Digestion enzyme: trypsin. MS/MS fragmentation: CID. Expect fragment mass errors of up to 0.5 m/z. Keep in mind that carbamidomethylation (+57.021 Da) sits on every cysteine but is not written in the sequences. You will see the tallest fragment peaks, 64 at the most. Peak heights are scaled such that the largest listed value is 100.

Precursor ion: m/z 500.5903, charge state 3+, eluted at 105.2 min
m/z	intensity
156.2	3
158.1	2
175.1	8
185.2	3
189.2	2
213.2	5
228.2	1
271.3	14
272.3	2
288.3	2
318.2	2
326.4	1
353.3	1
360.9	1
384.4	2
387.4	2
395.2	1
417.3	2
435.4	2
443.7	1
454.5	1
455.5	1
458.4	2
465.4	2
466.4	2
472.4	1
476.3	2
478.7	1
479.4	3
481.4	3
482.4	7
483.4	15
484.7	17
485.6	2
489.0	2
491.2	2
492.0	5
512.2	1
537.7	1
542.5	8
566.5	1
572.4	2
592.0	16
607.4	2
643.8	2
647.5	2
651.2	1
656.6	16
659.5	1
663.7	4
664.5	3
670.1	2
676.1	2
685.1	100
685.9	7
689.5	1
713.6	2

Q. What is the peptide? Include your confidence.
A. MGEVTFDKIFGQK [confident, 99%]

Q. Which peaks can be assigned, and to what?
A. y4 = 479.4 | y8 2+ = 492.0 | y9 2+ = 542.5 | y10 2+ = 592.0 | y11 2+ = 656.6 | y12 2+ = 685.1

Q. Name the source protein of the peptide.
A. Uncharacterized protein (A0A8W8JRV6), residues 50 to 62 (not unique: other genes encoding it, 3).

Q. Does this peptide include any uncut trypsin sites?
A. No cut occurred after K8, so the count is 1.

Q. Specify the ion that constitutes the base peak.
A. At m/z 685.1: y12 2+, corresponding to the last 12 residues (GEVTFDKIFGQK), charge 2+.

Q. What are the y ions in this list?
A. y4, y8, y9, y10, y11 and y12.